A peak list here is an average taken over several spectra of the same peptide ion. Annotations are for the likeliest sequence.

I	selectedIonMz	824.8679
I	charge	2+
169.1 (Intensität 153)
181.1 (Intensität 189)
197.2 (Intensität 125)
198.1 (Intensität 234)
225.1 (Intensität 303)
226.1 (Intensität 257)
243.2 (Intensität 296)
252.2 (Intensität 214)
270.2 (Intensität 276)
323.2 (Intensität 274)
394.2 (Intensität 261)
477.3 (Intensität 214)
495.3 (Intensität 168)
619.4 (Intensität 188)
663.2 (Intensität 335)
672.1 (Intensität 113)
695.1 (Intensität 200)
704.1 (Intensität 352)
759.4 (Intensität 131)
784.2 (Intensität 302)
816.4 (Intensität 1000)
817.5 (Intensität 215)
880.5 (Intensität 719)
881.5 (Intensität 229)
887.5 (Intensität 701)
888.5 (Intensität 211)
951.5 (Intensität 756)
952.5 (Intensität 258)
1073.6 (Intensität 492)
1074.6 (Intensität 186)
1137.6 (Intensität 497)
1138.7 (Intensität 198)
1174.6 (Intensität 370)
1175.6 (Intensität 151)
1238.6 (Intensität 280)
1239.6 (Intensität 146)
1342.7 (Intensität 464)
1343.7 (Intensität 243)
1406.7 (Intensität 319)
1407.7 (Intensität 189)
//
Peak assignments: [(225.1, "b2-H2O"), (243.2, "b2"), (323.2, "b3-NH3"), (394.2, "b4-NH3"), (495.3, "b5-NH3"), (619.4, "y5"), (695.1, "y13-H2O 2+"), (704.1, "y13 2+"), (816.4, "p-H2O 2+"), (880.5, "y8"), (881.5, "y8 isotope"), (951.5, "y9"), (952.5, "y9 isotope"), (1137.6, "y10"), (1138.7, "y10 isotope"), (1238.6, "y11"), (1239.6, "y11 isotope"), (1406.7, "y13"), (1407.7, "y13 isotope")]
Plausible peptides:
- QNPATWAGGM[+15.9949]GNSWR (probable)
Calculated monoisotopic mass: 1647.7212 Da; Cleavages seen: 6 of 14; Order not fixed by the main ion series: Q1-N2, P3-A4, G8-M10, G11-R15

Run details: The biological material was derived from Zea mays. The data were collected using HCD fragmentation. Fragment tolerance: 0.5 m/z.